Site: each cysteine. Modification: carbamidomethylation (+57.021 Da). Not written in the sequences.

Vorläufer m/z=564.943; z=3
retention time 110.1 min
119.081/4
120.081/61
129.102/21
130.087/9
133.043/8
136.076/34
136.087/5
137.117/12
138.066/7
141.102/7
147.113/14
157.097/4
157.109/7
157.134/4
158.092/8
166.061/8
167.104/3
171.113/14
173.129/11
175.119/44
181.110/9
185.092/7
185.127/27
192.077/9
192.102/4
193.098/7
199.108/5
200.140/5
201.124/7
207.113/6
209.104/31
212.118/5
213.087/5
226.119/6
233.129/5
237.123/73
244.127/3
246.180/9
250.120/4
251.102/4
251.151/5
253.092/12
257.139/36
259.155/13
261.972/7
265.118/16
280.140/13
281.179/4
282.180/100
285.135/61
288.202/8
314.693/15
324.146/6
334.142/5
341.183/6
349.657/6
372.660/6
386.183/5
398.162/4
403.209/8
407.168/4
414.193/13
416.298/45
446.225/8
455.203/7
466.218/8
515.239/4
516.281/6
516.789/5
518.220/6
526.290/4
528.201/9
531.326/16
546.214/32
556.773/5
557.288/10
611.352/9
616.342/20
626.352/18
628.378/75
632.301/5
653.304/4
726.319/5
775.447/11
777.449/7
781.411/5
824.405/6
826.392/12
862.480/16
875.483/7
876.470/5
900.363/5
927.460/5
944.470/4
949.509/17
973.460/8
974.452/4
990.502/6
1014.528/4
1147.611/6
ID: HFTCPTSSFPDKLR, probability 0.99
Modifications: only the fixed ones | Formula: C75H113N21O22S | Calculated monoisotopic mass: 1691.8090 Da | Share of listed intensity explained: 40% | Protein match: TBC1 domain family member 2A (TBC1D2, Q9BYX2) | Precursor neutral mass: 1691.807 Da | Order taken from the database: H1-F2, P5-T6
Identified fragments:
175.119: y1
288.202: y2
416.298: y3
531.326: y4
628.378: y5
314.693: y5^2+
775.447: y6
862.480: y7
949.509: y8
1147.611: y10
285.135: b2
386.183: b3
546.214: b4
372.660: b6^2+
157.109: y1-H2O
158.092: y1-NH3
200.140: y3-NH3^2+
611.352: y5-NH3
528.201: b4-H2O
407.168: b7-H2O^2+
900.363: b8-H2O
257.139: a2
518.220: a4
341.183: int PDK
120.081: immonium F
133.043: immonium C(cam)

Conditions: The sample was obtained from Homo sapiens. The study compares proteomes of primary endometrial stromal cells to understand the molecular changes of endometriosis. Ectopic stromal cells from endometriotic lesions, eutopic stromal cells from women with endometriosis and eutopic stromal cells from control women were cultured and quantified against a spike-in SILAC standard. Each sample was fractionated and measured in several runs. Sample details: material: eutopic endometrial stromal cells; method: SILAC spike-in standard, Q Exactive LC-MS/MS. The peptides result from digestion with trypsin. Fragmentation technique: HCD.